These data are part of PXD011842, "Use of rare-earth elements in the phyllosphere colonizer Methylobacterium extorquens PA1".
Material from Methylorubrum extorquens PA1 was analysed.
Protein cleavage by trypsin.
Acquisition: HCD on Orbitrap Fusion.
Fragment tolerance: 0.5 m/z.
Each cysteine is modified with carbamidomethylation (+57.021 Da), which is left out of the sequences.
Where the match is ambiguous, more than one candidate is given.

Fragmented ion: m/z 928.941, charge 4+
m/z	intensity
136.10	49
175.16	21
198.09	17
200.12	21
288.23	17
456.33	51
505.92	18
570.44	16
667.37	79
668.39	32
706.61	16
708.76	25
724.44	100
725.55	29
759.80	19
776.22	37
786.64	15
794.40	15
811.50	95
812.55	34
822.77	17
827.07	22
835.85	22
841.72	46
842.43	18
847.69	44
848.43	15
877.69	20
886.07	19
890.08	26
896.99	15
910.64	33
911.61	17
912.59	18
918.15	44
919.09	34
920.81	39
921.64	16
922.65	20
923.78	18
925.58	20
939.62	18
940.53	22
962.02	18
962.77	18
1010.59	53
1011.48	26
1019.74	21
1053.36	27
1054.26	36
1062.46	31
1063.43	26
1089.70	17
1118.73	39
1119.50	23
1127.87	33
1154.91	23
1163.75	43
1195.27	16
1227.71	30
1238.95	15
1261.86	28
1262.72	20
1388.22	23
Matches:
1) FDRVYGQQQVM(ox)AHQMSISMAQSYAQSGPNPALR (0.55)
2) FDRVYGQQQVMAHQM(ox)SISMAQSYAQSGPNPALR (0.30)
3) FDRVYGQQQVMAHQMSISM(ox)AQSYAQSGPNPALR (0.15)
Source protein: DUF305 domain-containing protein (BK022_10350, A0A1S1P4X6); Position in protein: 180-212; Precursor neutral mass: 3711.735 Da
Marked peaks under the best match: y7 at 724.44; y8 at 811.50; y6 at 667.37; y10 at 1010.59; y4 at 456.33; Imm-Y at 136.10; b22^3+ at 847.69; y8 13C at 812.55; b19^2+ at 1127.87; y6 13C at 668.39; b18^2+ at 1062.46; y7 13C at 725.55; y10 13C at 1011.48; y1 at 175.16; b24^3+ at 925.58; y10^2+ at 505.92; b16^2+ at 962.02; y9 or y18^2+ at 939.62; y2 at 288.23; y5 at 570.44; b7-18 at 848.43; y8-17 at 794.40